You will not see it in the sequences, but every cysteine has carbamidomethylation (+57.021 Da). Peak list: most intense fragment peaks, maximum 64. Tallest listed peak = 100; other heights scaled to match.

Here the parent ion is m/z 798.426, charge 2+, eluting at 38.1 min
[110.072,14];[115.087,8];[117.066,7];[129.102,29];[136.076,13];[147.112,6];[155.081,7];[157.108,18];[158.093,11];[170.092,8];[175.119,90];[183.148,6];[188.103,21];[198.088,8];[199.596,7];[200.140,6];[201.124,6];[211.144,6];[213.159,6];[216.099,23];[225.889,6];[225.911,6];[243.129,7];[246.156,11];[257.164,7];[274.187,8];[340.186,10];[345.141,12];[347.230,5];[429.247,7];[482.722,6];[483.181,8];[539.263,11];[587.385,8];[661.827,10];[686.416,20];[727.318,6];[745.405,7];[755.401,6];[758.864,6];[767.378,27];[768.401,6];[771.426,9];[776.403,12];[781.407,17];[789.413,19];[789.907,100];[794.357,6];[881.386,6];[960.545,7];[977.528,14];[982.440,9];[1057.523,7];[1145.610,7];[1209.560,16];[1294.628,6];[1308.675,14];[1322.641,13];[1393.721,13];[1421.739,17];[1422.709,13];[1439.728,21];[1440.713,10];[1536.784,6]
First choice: RMYNASASTLNLVR
Confidence: 99%
Theoretical neutral mass: 1594.8250 Da
Share of listed intensity explained: 53%
Backbone bonds with an ion: 10 of 13
From protein: Phospho-2-dehydro-3-deoxyheptonate aldolase (OGH68_09270, A0ABY6I3V9)
Protein positions: 161-174
Observed mass: 1594.837 Da
Order taken from the database: N4-A5, S6-A7, L10-N11
Peak annotations: 175.119 y1, 274.187 y2, 960.545 y9, 1145.610 y11, 1308.675 y12, 1439.728 y13, 794.357 b7, 881.386 b8, 982.440 b9, 1209.560 b11, 1322.641 b12, 661.827 b12 2+, 1421.739 b13, 157.108 y1-H2O, 158.093 y1-NH3, 257.164 y2-NH3, 1422.709 y13-NH3, 482.722 b9-H2O 2+, 539.263 b10-H2O 2+, 1393.721 a13, 789.413 p-H2O 2+, 789.907 p-NH3 2+, 213.159 int(LV), 136.076 imm. Y

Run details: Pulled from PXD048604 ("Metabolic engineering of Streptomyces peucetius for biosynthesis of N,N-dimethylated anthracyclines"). Source organism: Streptomyces peucetius subsp. caesius. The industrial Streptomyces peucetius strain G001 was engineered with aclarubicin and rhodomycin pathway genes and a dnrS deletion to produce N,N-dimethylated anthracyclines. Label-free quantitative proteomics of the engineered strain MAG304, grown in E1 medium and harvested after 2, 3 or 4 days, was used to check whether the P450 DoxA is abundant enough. enzyme=trypsin. Spectra from Q Exactive HF, fragmentation method HCD.